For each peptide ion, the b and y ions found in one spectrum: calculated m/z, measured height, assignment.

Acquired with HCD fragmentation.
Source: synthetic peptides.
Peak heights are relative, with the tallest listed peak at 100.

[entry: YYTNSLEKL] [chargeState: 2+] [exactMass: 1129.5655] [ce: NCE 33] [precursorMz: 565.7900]
m/z	Height (%)	label
132.102	6	y1
260.197	39	y2
327.134	28	b2
389.239	19	y3
428.182	5	b3
500.243	2	b8^2
502.324	9	y4
589.356	21	y5
629.257	1	b5
703.398	23	y6
804.446	100	y7
967.509	32	y8
$$$$

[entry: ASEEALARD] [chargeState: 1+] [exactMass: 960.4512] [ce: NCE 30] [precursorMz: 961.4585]
m/z	Height (%)	label
290.146	23	y2
417.162	43	b4
488.199	49	b5
545.304	91	y5
601.283	34	b6
672.320	26	b7
674.347	84	y6
828.421	100	b8
$$$$

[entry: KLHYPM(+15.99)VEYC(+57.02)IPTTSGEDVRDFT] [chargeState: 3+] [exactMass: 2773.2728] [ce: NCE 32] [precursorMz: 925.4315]
m/z	Height (%)	label
120.066	4	y1
242.186	4	b2
379.245	12	b3
393.702	5	b6^2
443.236	8	b7^2
507.758	40	b8^2
538.262	12	y4
542.309	35	b4
589.289	32	b9^2
637.330	86	y5
662.804	47	y12^2
669.305	45	b10^2
719.346	4	y13^2
725.846	15	b11^2
752.357	12	y6
786.397	7	b6
881.400	11	y7
885.465	9	b7
938.421	32	y8
1014.508	16	b8
1025.453	38	y9
1126.501	40	y10
1177.571	15	b9
1227.549	24	y11
1324.602	100	y12
1337.602	10	b10
1450.686	7	b11
$$$$

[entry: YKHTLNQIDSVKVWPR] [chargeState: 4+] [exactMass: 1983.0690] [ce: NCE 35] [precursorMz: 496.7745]
m/z	Height (%)	label
175.119	37	y1
215.116	2	b3^2
265.640	3	b4^2
272.172	55	y2
279.163	2	y4^2
292.166	7	b2
322.182	4	b5^2
343.211	25	y5^2
379.203	9	b6^2
392.745	4	y6^2
429.224	3	b3
436.261	15	y7^2
443.233	12	b7^2
458.251	75	y3
493.775	54	y8^2
499.775	3	b8^2
530.272	12	b4
550.317	27	y9^2
557.319	100	y4
564.978	4	y14^3
600.804	6	b10^2
614.346	7	y10^2
643.356	16	b5
671.367	10	y11^2
685.414	51	y5
757.399	5	b6
784.483	8	y6
871.515	10	y7
885.458	5	b7
986.542	16	y8
1099.626	4	y9
$$$$

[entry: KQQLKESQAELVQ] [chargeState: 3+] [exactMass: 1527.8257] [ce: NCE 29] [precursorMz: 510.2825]
m/z	Height (%)	label
147.076	100	y1
246.145	10	y2
257.161	2	b2
385.219	4	b3
485.769	2	b8^2
498.303	9	b4
521.288	5	b9^2
585.809	32	b10^2
642.351	46	b11^2
691.886	15	b12^2
755.441	2	b6
1170.611	1	b10
$$$$

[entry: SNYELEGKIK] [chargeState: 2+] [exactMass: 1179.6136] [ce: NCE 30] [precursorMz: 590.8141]
m/z	Height (%)	label
147.113	52	y1
202.082	100	b2
260.197	24	y2
365.146	32	b3
445.313	36	y4
490.277	41	y8^2
494.188	16	b4
547.298	18	y9^2
574.356	37	y5
687.440	68	y6
816.483	71	y7
979.546	70	y8
1034.515	11	b9
$$$$